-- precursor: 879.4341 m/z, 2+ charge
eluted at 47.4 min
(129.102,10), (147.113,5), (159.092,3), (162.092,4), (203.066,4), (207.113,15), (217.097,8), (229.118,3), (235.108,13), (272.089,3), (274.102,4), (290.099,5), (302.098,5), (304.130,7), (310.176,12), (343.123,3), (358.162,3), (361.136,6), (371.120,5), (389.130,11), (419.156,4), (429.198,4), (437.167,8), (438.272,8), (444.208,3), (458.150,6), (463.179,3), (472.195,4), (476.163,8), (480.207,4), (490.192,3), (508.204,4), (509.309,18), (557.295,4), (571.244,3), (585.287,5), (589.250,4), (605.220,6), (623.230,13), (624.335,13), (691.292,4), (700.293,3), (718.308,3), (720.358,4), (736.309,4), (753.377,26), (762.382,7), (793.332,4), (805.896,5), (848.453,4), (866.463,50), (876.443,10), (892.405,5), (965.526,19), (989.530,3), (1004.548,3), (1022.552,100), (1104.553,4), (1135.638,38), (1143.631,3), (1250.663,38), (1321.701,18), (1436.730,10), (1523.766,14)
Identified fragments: y1-H2O 129.102, y1 147.113, internal SD 203.066, a2 207.113, b2-H2O 217.097, internal DL 229.118, b2 235.108, internal SSD-H2O 272.089, internal SDA 274.102, internal SSD 290.099, internal DAD 302.098, b3-H2O 304.130, y2 310.176, internal IED 358.162, internal SSDA 361.136, internal SDAD 389.130, b4-H2O 419.156, internal IEDA 429.198, b4 437.167, y3 438.272, internal EDAK 444.208, a5 480.207, b5-H2O 490.192, b5 508.204, y4 509.309, b6-H2O 605.220, b6 623.230, y5 624.335, b7-H2O 718.308, b7 736.309, y6 753.377, y14 2+ 762.382, b8 793.332, y15 2+ 805.896, y7-H2O 848.453, y7 866.463, b9 892.405, y8 965.526, y9-H2O 1004.548, y9 1022.552, y10 1135.638, y11 1250.663, y12 1321.701, y13 1436.730, y14 1523.766
Proposed peptide: FSSDADLGVIEDAKYK (99%)
Mods: none
Theoretical neutral mass: 1756.8519 Da
Precursor error: +1.0 ppm
Explained intensity: 87%
Bonds covered: 15 of 15
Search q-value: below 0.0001
Source protein: Bet v1-like protein (SMACR_00808, A0A8S8ZYQ9)
Location: 125-140
Observed mass: 1756.854 Da
Residues whose order the peaks leave open: none

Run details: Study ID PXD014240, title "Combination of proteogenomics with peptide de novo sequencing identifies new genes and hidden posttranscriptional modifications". The specimen is from Sordaria macrospora. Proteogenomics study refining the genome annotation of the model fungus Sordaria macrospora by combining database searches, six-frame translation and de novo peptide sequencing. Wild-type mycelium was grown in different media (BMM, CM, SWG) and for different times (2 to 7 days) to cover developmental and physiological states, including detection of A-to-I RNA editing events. Conditions of this sample: strain: R19027 (wild type); genotype: wild type; genome: PRJNA391581; material: mycelium; time: 7 days; medium: BMM liquid medium; method: trypsin digestion, pH 8. Digestion: trypsin.